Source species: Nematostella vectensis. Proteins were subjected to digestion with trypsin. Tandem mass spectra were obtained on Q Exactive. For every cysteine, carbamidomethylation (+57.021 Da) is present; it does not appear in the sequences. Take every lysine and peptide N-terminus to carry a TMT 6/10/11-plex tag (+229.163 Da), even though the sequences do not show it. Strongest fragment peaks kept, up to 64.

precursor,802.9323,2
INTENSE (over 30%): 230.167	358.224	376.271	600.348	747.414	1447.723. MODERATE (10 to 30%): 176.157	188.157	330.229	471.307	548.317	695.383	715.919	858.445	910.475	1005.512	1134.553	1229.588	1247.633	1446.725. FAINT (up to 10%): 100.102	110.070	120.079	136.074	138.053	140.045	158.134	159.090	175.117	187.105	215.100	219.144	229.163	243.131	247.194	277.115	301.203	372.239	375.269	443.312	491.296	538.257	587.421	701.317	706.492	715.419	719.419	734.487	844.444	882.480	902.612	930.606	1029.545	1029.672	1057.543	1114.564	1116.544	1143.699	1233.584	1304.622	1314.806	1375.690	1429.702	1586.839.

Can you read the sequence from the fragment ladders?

With a charge of 2+, the precursor at m/z 802.9323 amounts to 1603.850 Da as a neutral molecule.

y fragments, read from the C-terminus, starting with one water and one proton (19.018):
y1 376.271: +357.253 = K(+229.16)
y2 491.296: +115.025 = D
y3 548.317: +57.021 = G
y4 695.383: +147.066 = F
y5 858.445: +163.062 = Y
y6 1005.512: +147.067 = F
y7 1134.553: +129.041 = E
y8 1247.633: +113.080 = L/I
Subtracting the last y ion from MH+: 357.22 = Q with the terminal +229.16

The b ions, taken from the N-terminus, build up from a proton (1.007):
b1 358.224: +357.217 = Q with the terminal +229.16
b2 471.307: +113.083 = L/I
b3 600.348: +129.041 = E
b4 747.414: +147.066 = F
b5 910.475: +163.061 = Y
b6 1057.543: +147.068 = F
b7 1114.564: +57.021 = G
b8 1229.588: +115.024 = D
Step from the last b ion to MH+ less water: 357.26 = K(+229.16)

The matching peptide is QIEFYFGDK; 1603.865 Da is its calculated mass. The mass differences alone cannot distinguish L from I.

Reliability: 99%
Ion assignments:
ion	m/z
y1	376.271
y2	491.296
y3	548.317
y4	695.383
y5	858.445
y6	1005.512
y7	1134.553
y8	1247.633
b1	358.224
b2	471.307
b3	600.348
b4	747.414
b5	910.475
b6	1057.543
b7	1114.564
b8	1229.588
y7-H2O	1116.544
a1	330.229
a2	443.312
a4	719.419
a5	882.480
a6	1029.545
internal IE	243.131
internal EF	277.115
immonium F	120.079
immonium Y	136.074
cleaved tag	230.167